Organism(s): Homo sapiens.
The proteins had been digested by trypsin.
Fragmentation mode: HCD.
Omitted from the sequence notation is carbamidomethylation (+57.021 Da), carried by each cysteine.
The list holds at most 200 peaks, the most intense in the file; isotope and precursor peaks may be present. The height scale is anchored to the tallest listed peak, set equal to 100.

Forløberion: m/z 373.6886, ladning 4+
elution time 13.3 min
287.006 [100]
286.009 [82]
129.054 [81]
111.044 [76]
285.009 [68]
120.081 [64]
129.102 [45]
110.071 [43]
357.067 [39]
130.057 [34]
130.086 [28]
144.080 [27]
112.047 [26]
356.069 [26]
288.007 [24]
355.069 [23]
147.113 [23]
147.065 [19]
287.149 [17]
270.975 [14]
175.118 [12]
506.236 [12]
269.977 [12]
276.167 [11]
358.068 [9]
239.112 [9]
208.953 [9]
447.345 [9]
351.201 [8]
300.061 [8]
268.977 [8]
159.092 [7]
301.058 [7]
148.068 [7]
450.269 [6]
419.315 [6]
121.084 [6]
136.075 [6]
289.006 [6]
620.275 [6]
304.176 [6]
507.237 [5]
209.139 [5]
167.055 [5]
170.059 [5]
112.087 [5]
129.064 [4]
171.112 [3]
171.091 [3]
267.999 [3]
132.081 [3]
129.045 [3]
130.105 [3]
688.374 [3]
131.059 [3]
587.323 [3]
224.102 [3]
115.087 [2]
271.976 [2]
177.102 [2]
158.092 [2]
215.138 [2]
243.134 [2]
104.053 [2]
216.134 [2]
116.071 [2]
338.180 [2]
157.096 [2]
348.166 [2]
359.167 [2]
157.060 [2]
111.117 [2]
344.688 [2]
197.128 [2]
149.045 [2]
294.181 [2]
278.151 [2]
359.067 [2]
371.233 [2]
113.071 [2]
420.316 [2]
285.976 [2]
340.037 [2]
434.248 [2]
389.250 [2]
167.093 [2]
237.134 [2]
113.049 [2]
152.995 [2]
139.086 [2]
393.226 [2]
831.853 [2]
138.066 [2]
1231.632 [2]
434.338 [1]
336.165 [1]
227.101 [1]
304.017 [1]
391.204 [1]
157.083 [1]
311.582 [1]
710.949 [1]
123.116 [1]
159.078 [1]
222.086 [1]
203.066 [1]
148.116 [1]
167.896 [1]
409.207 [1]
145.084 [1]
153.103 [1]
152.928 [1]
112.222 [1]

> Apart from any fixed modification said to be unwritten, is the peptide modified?
Modifications to report: none.

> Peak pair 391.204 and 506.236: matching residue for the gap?
They sit 115.032 apart, and that matches aspartate (D) (residue mass 115.027).

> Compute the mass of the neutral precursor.
That works out to 1490.725 Da: (m/z − 1.00728) × 4.

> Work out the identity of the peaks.
147.11 y1 +K; 294.18 y2 +F; 351.20 y3 +G; 450.27 y4 +V; 587.32 y5 +H; 688.37 y6 +T; 344.69 y6++; 304.18 b2 +FR; 391.20 b3 +S; 506.24 b4 +D; 620.28 b5 +N; 348.17 b9+++; 129.10 y1-H2O; 130.09 y1-NH3; 276.17 y2-H2O; 287.15 b2-NH3; 144.08 b2-NH3++; 336.17 int PTH; 338.18 int THV; 359.17 int RSD; 110.07 imm H; 112.09 imm R-NH3; 120.08 imm F; 121.08 imm F 13C; 130.11 y1-H2O 13C; 148.12 y1 13C; 507.24 b4 13C

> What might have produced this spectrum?
FRSDNSPTHVGFK
Certainty: 99%